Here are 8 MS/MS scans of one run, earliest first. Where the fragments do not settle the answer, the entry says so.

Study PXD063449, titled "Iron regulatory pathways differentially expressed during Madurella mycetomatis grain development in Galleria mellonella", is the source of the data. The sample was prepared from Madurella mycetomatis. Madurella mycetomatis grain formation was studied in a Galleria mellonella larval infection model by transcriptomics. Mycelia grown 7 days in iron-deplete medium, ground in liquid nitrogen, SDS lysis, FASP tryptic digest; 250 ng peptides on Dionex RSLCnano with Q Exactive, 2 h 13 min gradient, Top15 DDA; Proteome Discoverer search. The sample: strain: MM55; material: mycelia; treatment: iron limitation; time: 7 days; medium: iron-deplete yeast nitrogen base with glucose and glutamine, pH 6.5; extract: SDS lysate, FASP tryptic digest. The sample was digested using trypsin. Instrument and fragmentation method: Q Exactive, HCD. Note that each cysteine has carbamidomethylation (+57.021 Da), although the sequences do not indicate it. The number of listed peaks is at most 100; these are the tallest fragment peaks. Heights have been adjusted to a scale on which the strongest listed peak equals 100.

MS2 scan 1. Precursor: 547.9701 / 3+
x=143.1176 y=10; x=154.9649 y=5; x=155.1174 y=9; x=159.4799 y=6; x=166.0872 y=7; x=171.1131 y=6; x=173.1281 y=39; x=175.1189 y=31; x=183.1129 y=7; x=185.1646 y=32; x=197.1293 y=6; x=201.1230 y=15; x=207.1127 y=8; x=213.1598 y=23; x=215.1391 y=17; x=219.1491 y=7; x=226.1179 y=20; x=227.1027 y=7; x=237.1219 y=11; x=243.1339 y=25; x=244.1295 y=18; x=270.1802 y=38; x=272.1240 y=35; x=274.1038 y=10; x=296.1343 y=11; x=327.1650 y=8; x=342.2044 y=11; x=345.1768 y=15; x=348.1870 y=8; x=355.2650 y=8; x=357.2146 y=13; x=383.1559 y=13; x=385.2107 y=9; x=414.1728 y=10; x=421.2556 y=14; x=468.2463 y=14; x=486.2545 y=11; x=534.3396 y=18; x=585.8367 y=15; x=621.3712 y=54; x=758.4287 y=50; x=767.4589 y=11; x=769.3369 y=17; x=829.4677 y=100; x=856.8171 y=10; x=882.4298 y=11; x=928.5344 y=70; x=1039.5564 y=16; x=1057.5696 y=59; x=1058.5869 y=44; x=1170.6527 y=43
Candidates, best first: {"VTN[+0.9840]GVLEVAHSIFVR": 0.90}
Precursor error: -0.1 ppm | Backbone bonds with an ion: 10 of 14
Matched peaks: 175.1189 [y1+], 421.2556 [y3+], 534.3396 [y4+], 621.3712 [y5+], 758.4287 [y6+], 829.4677 [y7+], 928.5344 [y8+], 1057.5696 [y9+], 1170.6527 [y10+], 585.8367 [y10++], 201.1230 [b2+], 183.1129 [b2-H2O+], 173.1281 [a2+], 143.1176 [internal VA-CO], 171.1131 [internal VA], 185.1646 [internal VL-CO], 213.1598 [internal VL], 215.1391 [internal LE-CO], 243.1339 [internal LE], 270.1802 [internal GVL], 272.1240 [internal N[+0.9840]GV], 274.1038 [internal TN[+0.9840]G], 296.1343 [internal AHS], 342.2044 [internal VLE], 385.2107 [internal N[+0.9840]GVL]

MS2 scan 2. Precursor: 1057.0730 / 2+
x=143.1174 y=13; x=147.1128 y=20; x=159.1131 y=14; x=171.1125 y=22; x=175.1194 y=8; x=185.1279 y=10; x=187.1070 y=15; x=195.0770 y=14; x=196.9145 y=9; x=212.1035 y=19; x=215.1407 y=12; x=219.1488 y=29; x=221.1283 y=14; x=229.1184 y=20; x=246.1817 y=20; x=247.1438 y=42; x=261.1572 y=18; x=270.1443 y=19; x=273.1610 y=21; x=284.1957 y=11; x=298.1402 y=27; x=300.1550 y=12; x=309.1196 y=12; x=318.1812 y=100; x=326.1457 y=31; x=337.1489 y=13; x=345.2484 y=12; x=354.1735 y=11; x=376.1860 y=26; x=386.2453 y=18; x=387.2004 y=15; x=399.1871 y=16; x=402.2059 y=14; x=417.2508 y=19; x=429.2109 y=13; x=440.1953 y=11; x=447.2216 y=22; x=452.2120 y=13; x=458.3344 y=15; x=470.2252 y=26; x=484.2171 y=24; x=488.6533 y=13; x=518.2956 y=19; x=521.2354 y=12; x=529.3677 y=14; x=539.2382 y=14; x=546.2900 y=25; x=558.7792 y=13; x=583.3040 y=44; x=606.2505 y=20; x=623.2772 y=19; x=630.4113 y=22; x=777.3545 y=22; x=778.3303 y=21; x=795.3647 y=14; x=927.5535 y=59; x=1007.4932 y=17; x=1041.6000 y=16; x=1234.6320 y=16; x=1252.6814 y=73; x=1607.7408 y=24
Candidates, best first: {"GLFVEISNPNNPAETAIVVK via the M+1 peak": 0.99}
Backbone bonds with an ion: 13 of 19 | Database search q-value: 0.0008
Matched peaks: 147.1128 [y1+], 246.1817 [y2+], 345.2484 [y3+], 458.3344 [y4+], 529.3677 [y5+], 630.4113 [y6+], 927.5535 [y9+], 1041.6000 [y10+], 1252.6814 [y12+], 171.1125 [b2+], 318.1812 [b3+], 417.2508 [b4+], 546.2900 [b5+], 143.1174 [a2+], 518.2956 [a5+], 284.1957 [internal AIV], 298.1402 [internal PAE], 326.1457 [internal NPN], 376.1860 [internal FVE], 399.1871 [internal PAET], 470.2252 [internal PAETA], 623.2772 [internal PNNPAE]

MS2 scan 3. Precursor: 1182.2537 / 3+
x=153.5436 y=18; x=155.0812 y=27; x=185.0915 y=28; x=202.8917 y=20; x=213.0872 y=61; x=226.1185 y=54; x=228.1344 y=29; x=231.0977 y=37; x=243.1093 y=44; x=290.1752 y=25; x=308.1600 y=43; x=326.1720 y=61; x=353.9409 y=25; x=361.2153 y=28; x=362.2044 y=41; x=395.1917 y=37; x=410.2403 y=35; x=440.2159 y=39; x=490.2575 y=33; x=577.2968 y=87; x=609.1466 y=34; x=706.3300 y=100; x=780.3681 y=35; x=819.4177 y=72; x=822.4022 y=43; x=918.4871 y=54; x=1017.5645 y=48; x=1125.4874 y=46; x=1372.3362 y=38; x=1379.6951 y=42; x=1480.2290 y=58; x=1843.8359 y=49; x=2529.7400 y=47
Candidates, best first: {"ETINQPGALAEEATYINHNFANQVVIESQSQK via the M+1 peak": 0.50, "ETINQPGALAEEATYINHN[+0.9840]FANQVVIESQSQK": 0.15, "ETINQPGALAEEATYIN[+0.9840]HNFANQVVIESQSQK": 0.10, "ETINQPGALAEEATYINHNFAN[+0.9840]QVVIESQSQK": 0.10, "none of these": 0.15}
The 1 Da shift has two readings: isotope or deamidation.
Matched peaks for the first candidate: 362.2044 [y3+], 490.2575 [y4+], 577.2968 [y5+], 706.3300 [y6+], 819.4177 [y7+], 918.4871 [y8+], 1017.5645 [y9+], 231.0977 [b2+], 213.0872 [b2-H2O+], 326.1720 [b3-H2O+], 440.2159 [b4-H2O+], 155.0812 [internal PG], 226.1185 [internal QP], 228.1344 [internal IN], 243.1093 [internal NQ], 410.2403 [internal PGALA]

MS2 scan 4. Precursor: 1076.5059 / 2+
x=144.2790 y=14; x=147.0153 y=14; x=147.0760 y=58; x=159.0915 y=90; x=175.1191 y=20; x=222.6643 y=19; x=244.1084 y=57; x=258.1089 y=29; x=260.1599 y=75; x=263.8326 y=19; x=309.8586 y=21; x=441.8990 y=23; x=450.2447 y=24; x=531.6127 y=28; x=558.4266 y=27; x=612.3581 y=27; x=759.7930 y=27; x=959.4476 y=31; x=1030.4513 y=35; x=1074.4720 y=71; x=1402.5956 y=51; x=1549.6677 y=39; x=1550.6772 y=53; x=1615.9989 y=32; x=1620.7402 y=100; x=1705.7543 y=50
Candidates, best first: {"GETEGVRTEDAQEFVGWLQ via the M+1 peak": 0.90}
Backbone bonds with an ion: 7 of 18 | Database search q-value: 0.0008
Matched peaks: 147.0760 [y1+], 260.1599 [y2+], 959.4476 [b9+], 1074.4720 [b10+], 1402.5956 [b13+], 1549.6677 [b14+], 1705.7543 [b16+], 244.1084 [internal GW], 258.1089 [internal QE], 159.0915 [W immonium], 1550.6772 [b14+ isotope]

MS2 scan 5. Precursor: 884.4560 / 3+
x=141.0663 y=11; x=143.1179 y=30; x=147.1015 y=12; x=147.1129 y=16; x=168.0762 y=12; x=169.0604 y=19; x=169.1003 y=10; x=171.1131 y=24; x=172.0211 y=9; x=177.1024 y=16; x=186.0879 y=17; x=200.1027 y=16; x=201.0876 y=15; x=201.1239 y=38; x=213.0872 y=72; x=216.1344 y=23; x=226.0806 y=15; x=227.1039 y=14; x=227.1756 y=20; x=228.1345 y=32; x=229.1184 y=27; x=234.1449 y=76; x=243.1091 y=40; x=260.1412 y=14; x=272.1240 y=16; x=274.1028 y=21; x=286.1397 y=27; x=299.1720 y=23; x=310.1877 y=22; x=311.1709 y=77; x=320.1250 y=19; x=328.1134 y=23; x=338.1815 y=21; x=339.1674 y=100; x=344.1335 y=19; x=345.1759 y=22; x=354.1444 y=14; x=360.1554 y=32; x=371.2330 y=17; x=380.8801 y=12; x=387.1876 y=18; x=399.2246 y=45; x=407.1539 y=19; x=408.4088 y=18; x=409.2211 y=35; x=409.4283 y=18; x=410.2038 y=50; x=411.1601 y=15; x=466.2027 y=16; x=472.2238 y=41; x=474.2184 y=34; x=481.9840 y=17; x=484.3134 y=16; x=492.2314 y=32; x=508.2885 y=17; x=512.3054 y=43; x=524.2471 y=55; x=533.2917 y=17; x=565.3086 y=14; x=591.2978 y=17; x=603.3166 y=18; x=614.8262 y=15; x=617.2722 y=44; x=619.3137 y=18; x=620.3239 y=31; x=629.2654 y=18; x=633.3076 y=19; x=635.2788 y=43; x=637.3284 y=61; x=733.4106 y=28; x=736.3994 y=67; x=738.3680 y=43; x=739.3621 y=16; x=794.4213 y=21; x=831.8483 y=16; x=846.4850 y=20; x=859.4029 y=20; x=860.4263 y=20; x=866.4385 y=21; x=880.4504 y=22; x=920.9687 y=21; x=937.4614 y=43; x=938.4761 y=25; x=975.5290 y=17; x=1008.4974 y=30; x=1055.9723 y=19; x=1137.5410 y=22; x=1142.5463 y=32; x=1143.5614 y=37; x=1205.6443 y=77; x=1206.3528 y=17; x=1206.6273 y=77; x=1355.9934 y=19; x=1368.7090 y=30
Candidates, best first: {"QGGLAVGLDPDMKYPDFLLSGEISK via the M+1 peak": 0.90}
Backbone bonds with an ion: 10 of 24 | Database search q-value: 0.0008
Matched peaks: 147.1129 [y1+], 234.1449 [y2+], 533.2917 [y5+], 620.3239 [y6+], 733.4106 [y7+], 846.4850 [y8+], 1205.6443 [y11+], 603.3166 [y11++], 1368.7090 [y12+], 186.0879 [b2+], 243.1091 [b3+], 216.1344 [y2-H2O+], 168.0762 [b2-H2O+], 169.0604 [b2-NH3+], 226.0806 [b3-NH3+], 338.1815 [b4-H2O+], 339.1674 [b4-NH3+], 409.2211 [b5-H2O+], 410.2038 [b5-NH3+], 508.2885 [b6-H2O+], 565.3086 [b7-H2O+], 1137.5410 [b12-NH3+], 633.3076 [b13-NH3++], 1143.5614 [b22-H2O++], 228.1345 [internal GGL], 274.1028 [internal SGE], 286.1397 [internal GLD], 299.1720 [internal GGLA], 328.1134 [internal DPD], 360.1554 [internal PDF], 387.1876 [internal LSGE], 472.2238 [internal PDMK]

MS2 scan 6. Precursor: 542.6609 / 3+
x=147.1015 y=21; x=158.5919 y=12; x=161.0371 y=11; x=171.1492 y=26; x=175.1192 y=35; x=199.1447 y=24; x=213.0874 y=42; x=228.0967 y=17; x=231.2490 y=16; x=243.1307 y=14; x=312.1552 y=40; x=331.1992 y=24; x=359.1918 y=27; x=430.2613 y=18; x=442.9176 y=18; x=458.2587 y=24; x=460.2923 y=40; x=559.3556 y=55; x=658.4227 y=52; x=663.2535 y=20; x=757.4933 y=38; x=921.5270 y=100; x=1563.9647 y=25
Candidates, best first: {"TSGLVPDVVVVVATIR via the M+1 peak": 0.90}
Backbone bonds with an ion: 7 of 15 | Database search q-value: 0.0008
Matched peaks: 175.1192 [y1+], 460.2923 [y4+], 559.3556 [y5+], 658.4227 [y6+], 757.4933 [y7+], 359.1918 [b4+], 458.2587 [b5+], 228.0967 [b3-H2O+], 331.1992 [a4+], 171.1492 [internal VV-CO], 199.1447 [internal VV], 213.0874 [internal PD], 312.1552 [internal VPD]

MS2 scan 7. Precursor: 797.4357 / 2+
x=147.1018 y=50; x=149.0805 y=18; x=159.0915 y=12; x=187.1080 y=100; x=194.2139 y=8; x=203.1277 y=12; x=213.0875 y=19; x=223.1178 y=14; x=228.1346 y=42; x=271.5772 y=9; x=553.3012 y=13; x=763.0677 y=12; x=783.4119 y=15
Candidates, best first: {"LNIPDLPVGGFAAAAPA": 0.60, "none of these": 0.40}
Matched peaks: 187.1080 [y2+], 228.1346 [b2+], 553.3012 [b5+], 213.0875 [internal PD]

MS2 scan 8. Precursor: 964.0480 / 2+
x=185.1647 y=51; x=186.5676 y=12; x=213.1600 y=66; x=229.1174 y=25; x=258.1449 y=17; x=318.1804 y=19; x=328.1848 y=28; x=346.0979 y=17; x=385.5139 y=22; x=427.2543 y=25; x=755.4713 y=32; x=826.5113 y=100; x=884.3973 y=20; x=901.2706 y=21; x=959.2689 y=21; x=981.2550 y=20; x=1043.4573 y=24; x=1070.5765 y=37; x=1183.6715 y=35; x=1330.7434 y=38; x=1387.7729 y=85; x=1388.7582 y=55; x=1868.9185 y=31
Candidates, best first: {"VLVDIGFLEDAPLGILSR": 0.90}
Precursor error: -0.6 ppm | Backbone bonds with an ion: 8 of 17 | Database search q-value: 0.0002
Matched peaks: 755.4713 [y7+], 826.5113 [y8+], 1070.5765 [y10+], 1183.6715 [y11+], 1330.7434 [y12+], 1387.7729 [y13+], 213.1600 [b2+], 427.2543 [b4+], 185.1647 [a2+], 229.1174 [internal DI], 318.1804 [internal IGF], 328.1848 [internal LVD]